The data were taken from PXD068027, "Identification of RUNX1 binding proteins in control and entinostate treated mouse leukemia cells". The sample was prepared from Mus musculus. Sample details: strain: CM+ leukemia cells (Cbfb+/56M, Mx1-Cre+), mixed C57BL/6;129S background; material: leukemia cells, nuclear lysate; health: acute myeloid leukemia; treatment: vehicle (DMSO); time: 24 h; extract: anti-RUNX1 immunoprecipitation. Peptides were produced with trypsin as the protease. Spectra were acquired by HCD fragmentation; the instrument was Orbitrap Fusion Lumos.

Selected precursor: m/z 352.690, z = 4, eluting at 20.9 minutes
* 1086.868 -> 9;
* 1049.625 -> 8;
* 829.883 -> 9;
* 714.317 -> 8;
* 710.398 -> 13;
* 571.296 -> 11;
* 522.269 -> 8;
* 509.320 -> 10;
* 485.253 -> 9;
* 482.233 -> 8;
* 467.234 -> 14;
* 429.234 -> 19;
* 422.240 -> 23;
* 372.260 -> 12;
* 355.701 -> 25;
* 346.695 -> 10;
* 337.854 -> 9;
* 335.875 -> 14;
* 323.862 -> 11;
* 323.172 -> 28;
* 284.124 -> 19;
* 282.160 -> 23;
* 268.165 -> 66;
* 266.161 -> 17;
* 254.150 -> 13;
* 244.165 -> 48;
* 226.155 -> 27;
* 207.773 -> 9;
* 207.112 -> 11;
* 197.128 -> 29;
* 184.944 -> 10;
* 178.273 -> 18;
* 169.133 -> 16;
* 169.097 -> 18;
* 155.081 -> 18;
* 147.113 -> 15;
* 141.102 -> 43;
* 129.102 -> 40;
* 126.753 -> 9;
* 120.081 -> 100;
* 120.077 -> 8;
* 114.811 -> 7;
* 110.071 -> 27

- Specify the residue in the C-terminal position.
  That is lysine (K).

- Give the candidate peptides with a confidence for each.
  1. VPAPGEFSNHKPK	99%

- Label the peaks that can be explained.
  immonium H (110.071) | immonium F (120.081) | y1-H2O (129.102) | int PA-CO (141.102) | y1 (147.113) | int PG (155.081) | int PA (169.097) | a2 (169.133) | b2 (197.128) | y2-H2O (226.155) | y2 (244.165) | int HK (266.161) | b3 (268.165) | int PGE (284.124) | int PAPG (323.172) | y6-H2O++ (346.695) | y6++ (355.701) | y3 (372.260) | b5 (422.240) | y7++ (429.234) | int SNHK (467.234) | y4 (509.320) | y9++ (522.269) | y6 (710.398)

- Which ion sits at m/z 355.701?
  Peak m/z 355.701 -> y6++: the last 6 residues (SNHKPK), charge 2+.

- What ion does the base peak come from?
  The peak at m/z 120.081 is immonium F: the immonium ion of phenylalanine.

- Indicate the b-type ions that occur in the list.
  b2, b3 and b5.

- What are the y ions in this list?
  y1, y2, y3, y4, y6, y7 and y9.